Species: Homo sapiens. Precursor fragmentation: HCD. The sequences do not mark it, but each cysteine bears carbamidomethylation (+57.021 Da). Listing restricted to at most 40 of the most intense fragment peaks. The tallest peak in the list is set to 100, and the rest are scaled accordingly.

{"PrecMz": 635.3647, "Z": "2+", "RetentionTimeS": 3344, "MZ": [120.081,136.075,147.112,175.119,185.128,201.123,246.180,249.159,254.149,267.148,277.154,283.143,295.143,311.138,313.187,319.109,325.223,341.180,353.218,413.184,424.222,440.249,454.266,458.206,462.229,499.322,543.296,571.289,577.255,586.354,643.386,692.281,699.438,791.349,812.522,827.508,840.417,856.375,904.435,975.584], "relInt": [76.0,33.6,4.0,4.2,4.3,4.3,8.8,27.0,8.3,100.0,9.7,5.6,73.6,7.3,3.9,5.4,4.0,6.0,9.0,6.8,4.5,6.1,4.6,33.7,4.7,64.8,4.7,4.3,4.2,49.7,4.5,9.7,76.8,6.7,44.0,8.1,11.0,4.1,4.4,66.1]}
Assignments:
- 120.081: immonium F
- 136.075: immonium Y
- 147.112: y1
- 201.123: int(IS)
- 246.180: y2
- 249.159: int(YI-28)
- 254.149: int(PGV)
- 267.148: a2
- 277.154: int(YI)
- 283.143: int(FY-28)
- 295.143: b2
- 311.138: int(FY)
- 341.180: int(SPGV)
- 353.218: int(PGVV)
- 424.222: int(FYI)
- 458.206: b3
- 499.322: y5
- 543.296: a4
- 571.289: b4
- 586.354: y6
- 699.438: y7
- 812.522: y8
- 975.584: y9
Matches:
1) FFYIISPGVVK | 0.99
PTMs: none
Monoisotopic mass: 1268.7169 Da
Precursor error: -1.6 ppm
Residues the ladder does not order: P7-V9